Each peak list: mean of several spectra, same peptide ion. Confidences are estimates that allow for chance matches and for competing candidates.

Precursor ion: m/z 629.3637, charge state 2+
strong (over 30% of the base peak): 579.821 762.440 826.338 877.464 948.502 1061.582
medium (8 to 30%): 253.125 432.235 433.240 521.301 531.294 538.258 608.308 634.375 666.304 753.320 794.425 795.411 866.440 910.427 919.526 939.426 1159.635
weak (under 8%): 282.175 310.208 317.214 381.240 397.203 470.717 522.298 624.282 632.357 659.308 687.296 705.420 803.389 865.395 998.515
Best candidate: VPIADGALGFGIK
Estimated probability: 99%
PTMs: none
Chemical formula: C59H96N14O16
Theoretical neutral mass: 1256.7129 Da
Explained intensity: 58%
Ions assigned: internal-PIA at 282.175; b3 at 310.208; y3 at 317.214; b4 at 381.240; internal-PIAD at 397.203; y5 at 521.301; y5 13C at 522.298; y11²⁺ at 531.294; y12²⁺ at 579.821; y7 at 705.420; y8 at 762.440; b9 at 794.425; y9 at 877.464; y10 at 948.502; b11 at 998.515; y11 at 1061.582

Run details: organism=Zea mays. Ions fragmented via CID.